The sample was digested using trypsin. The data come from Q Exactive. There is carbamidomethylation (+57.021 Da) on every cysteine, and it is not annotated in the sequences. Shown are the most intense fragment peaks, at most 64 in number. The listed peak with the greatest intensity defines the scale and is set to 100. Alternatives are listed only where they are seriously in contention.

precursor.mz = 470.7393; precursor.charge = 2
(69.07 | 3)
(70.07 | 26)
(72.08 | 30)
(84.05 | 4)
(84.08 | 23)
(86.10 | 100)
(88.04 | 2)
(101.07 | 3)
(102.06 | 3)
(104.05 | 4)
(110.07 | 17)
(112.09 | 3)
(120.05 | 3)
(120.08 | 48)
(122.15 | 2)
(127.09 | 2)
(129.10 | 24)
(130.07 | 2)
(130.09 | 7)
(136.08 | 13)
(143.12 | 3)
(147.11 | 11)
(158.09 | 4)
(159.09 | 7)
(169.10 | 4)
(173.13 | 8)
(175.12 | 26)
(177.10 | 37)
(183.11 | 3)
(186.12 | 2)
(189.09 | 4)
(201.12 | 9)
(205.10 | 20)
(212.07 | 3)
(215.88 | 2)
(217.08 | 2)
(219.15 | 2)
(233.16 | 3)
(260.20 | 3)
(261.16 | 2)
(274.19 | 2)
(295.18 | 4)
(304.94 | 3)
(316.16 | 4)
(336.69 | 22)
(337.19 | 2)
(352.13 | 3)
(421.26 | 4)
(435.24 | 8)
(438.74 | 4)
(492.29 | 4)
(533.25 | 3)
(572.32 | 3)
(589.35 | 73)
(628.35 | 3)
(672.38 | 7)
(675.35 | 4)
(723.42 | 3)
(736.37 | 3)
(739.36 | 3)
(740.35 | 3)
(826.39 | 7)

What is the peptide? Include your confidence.
GFM[+15.9949]PAFVR - very strong

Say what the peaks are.
y1 175.12, y2 274.19, y3 421.26, y4 492.29, y5 589.35, y5^2 295.18, b2 205.10, b3 352.13, y1-NH3 158.09, y5-NH3 572.32, y6-CH4SO 672.38, a2 177.10, precursor-CH4SO^2 438.74, internal-PA 169.10, internal-PAF 316.16, imm(P) 70.07, imm(V) 72.08, imm(M) 104.05, imm(R-NH3) 112.09, imm(F) 120.08

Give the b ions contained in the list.
b2 and b3.

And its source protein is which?
Mitochondrial dicarboxylate carrier (DPMN_027166, A0A9D4RD79), residues 259 to 266 (shared; other genes: 1).

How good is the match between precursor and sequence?
The calculated m/z comes out at 470.7391, for an error of +0.4 ppm.

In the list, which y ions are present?
y1, y2, y3, y4 and y5.